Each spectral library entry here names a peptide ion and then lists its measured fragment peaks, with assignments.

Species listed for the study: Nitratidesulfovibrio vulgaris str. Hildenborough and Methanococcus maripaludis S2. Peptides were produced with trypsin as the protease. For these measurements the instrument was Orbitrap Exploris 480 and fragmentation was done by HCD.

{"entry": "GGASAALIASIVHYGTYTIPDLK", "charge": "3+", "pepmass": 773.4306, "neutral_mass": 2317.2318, "ions": [[102.055, 10], [110.072, 20, "H immonium"], [120.081, 32], [129.103, 39, "y1-H2O"], [136.076, 18, "Y immonium"], [141.067, 16, "internal-AS-H2O"], [147.113, 17, "y1"], [159.077, 14, "internal-AS"], [159.093, 9], [171.113, 11], [175.120, 12], [185.130, 11, "internal-AL"], [186.088, 20, "b3"], [201.125, 9, "internal-SI"], [212.104, 11, "internal-ASA-H2O"], [230.114, 12, "internal-ASA"], [242.114, 16], [254.152, 12], [255.110, 23, "b4-H2O"], [260.126, 10], [260.198, 44, "y2"], [273.120, 13, "b4"], [281.127, 11], [326.143, 28, "b5-H2O"], [344.158, 18, "b5"], [397.182, 25, "b6-H2O"], [415.192, 21, "b6"], [439.232, 10], [472.279, 100, "y4"], [510.266, 16, "b7-H2O"], [528.281, 16, "b7"], [654.337, 18, "y11²⁺"], [704.369, 10], [730.394, 9], [731.405, 9], [732.410, 10], [802.450, 10], [803.449, 12], [803.928, 15, "y14²⁺"], [804.440, 24], [824.373, 11], [839.451, 31, "y15²⁺"], [873.485, 15], [874.484, 19], [895.996, 36, "y16²⁺"], [903.494, 9], [952.541, 22, "y17²⁺"], [953.036, 35, "y17²⁺ iso1"], [988.051, 29, "y18²⁺"], [1003.531, 20], [1007.543, 25, "y9"], [1018.546, 9], [1019.552, 11], [1023.573, 15, "y19²⁺"], [1043.592, 15], [1044.593, 31], [1067.594, 12], [1170.615, 29, "y10"], [1172.634, 14], [1173.652, 21], [1246.665, 12], [1307.664, 26, "y11"], [1320.694, 9], [1406.736, 13, "y12"]]}
Probability correct: 90%